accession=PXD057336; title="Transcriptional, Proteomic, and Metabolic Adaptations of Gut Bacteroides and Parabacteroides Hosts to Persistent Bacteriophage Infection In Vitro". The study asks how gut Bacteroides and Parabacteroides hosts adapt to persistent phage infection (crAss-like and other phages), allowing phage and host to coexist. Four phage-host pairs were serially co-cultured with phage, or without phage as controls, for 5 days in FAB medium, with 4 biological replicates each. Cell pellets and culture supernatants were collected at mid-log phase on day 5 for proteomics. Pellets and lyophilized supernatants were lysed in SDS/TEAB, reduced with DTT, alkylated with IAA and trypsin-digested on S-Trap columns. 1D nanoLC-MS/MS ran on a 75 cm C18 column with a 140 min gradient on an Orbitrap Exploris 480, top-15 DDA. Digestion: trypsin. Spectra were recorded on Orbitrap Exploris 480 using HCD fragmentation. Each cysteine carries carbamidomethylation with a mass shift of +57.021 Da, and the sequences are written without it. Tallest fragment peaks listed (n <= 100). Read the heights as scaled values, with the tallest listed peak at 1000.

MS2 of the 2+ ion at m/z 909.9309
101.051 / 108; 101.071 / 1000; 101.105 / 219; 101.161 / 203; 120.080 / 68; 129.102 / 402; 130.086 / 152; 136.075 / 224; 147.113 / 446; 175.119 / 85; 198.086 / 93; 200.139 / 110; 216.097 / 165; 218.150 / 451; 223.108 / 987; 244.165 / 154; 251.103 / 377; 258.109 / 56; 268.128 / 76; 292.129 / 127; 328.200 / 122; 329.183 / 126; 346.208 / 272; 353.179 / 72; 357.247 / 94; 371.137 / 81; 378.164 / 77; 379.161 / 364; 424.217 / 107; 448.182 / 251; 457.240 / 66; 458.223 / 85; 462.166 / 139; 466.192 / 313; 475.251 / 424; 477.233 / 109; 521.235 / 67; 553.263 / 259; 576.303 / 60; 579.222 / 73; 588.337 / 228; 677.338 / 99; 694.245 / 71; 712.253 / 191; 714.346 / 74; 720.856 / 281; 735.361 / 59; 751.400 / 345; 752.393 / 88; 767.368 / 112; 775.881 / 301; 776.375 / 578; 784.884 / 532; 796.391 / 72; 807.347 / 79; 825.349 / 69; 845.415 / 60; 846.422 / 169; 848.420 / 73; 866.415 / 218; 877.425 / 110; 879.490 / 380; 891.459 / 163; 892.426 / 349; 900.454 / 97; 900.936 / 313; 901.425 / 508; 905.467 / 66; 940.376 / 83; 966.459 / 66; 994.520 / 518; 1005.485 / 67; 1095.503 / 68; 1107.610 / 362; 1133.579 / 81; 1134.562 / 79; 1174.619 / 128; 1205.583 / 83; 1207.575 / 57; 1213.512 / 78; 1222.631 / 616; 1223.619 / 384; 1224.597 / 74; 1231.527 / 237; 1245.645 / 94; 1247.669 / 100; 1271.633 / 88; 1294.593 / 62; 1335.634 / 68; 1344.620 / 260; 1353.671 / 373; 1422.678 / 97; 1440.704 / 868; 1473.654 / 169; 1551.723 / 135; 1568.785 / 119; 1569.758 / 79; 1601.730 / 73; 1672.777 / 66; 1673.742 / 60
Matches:
#1 SYQSMDIDKYIEQAK, probability 99%
Modified residues: none
Molecular formula: C79H123N19O28S
Mass error: -1.8 ppm
Matched intensity: 74%
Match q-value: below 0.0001
Measured neutral mass: 1817.847 Da
Order not fixed by the main ion series: none
Peak assignments: 101.071 Q immonium, 129.102 y1-H2O, 130.086 y1-NH3, 136.075 Y immonium, 147.113 y1, 198.086 int QS-H2O, 200.139 y2-H2O, 216.097 int QS, 218.150 y2, 223.108 a2, 251.103 b2, 258.109 int EQ, 292.129 int YQ, 328.200 y3-H2O, 329.183 y3-NH3, 346.208 y3, 379.161 b3, 448.182 b4-H2O, 457.240 y4-H2O, 458.223 y4-NH3, 462.166 int QSMD, 466.192 b4, 475.251 y4, 579.222 b5-H2O, 588.337 y5, 677.338 y11^2, 694.245 b6-H2O, 712.253 b6, 720.856 y12^2, 751.400 y6, 775.881 y13-H2O^2, 776.375 y13-NH3^2, 784.884 y13^2, 825.349 b7, 866.415 y14^2, 879.490 y7, 900.936 precursor-H2O^2, 901.425 precursor-NH3^2, 940.376 b8, 994.520 y8, 1107.610 y9, 1213.512 b10-H2O, 1222.631 y10, 1231.527 b10, 1344.620 b11, 1353.671 y11, 1422.678 y12-H2O, 1440.704 y12, 1473.654 b12, 1551.723 y13-NH3, 1601.730 b13